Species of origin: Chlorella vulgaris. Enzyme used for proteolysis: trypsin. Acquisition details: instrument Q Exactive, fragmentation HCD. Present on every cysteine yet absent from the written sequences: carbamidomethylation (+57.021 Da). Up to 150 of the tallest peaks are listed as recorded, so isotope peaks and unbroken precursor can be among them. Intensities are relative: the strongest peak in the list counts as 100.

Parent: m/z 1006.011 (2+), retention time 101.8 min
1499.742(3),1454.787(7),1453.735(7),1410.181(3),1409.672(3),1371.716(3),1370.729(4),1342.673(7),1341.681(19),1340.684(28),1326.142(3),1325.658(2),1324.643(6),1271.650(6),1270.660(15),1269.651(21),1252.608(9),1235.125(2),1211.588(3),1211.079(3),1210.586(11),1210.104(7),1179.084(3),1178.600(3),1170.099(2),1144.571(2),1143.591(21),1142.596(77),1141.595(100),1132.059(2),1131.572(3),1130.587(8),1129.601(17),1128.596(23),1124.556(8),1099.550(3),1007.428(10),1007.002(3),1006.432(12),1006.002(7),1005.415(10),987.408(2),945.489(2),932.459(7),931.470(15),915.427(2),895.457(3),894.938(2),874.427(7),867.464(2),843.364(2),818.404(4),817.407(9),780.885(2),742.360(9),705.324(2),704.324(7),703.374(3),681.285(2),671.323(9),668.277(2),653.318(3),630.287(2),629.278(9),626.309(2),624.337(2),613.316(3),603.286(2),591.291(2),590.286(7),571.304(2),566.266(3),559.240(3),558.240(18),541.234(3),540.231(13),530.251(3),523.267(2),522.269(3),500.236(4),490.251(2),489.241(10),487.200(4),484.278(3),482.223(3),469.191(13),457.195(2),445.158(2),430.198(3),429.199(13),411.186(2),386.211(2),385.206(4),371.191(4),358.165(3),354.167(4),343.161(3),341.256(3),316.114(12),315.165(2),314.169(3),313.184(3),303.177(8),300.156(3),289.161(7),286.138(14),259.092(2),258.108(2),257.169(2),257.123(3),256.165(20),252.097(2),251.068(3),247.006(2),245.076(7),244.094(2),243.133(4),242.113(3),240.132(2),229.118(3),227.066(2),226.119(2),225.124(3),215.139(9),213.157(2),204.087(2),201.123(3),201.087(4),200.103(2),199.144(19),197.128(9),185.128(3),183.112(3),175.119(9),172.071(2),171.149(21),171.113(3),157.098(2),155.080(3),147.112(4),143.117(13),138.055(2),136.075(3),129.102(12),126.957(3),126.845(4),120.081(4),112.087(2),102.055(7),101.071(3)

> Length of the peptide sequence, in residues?
Residue count: 19.

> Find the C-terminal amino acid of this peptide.
The residue is arginine (R).

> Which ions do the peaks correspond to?
175.12 is y1+ +R, 303.18 is y2+ +Q, 590.29 is y5+ +SAE, 703.37 is y6+ +I, 817.41 is y7+ +N, 874.43 is y8+ +G, 931.47 is y9+ +G, 1141.60 is y11+ +PL, 571.30 is y11++, 1269.65 is y12+ +Q, 1340.68 is y13+ +A, 243.13 is b2+ +EI, 487.20 is b4+ +ED, 558.24 is b5+ +A, 671.32 is b6+ +L, 742.36 is b7+ +A, 1124.56 is y11-NH3+, 1252.61 is y12-NH3+, 225.12 is b2-H2O+, 354.17 is b3-H2O+, 469.19 is b4-H2O+, 540.23 is b5-H2O+, 653.32 is b6-H2O+, 102.06 is a1+, 215.14 is a2+, 1006.00 is p++, 143.12 is internal-LG-CO, 171.11 is internal-LG, 172.07 is internal-GN, 183.11 is internal-IS-H2O, 185.13 is internal-AL, 200.10 is internal-AQ, 201.09 is internal-AE, 201.12 is internal-IS, 226.12 is internal-QP, 227.07 is internal-ED-H2O, 245.08 is internal-ED, 258.11 is internal-EQ, 300.16 is internal-DAL, 313.18 is internal-LAQ, 315.17 is internal-NIS, 316.11 is internal-EDA, 371.19 is internal-DALA, 429.20 is internal-IEDA, 101.07 is immonium Q, 112.09 is immonium R-NH3, 430.20 is internal-IEDA isotope, 541.23 is b5-H2O+ isotope, 559.24 is b5+ isotope, 591.29 is y5+ isotope, 818.40 is y7+ isotope, 1142.60 is y11+ isotope, 1143.59 is y11+ 2nd isotope, 1270.66 is y12+ isotope, 1341.68 is y13+ isotope, 1342.67 is y13+ 2nd isotope

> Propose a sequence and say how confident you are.
EIEDALAQPLGGNISAEQR
Certainty: 99%
Apparently also in the isolation window: VVGIDLGTTNSAVAAM(+15.99)EGGKPTIITNAEGGR, charge 3, m/z 1005.85; its peaks: 199.14 is b2+, 256.17 is b3+, 289.16 is y3+, 484.28 is b5+, 489.24 is y5+, 603.29 is y6+, 1128.60 is y11+, 1370.73 is y14+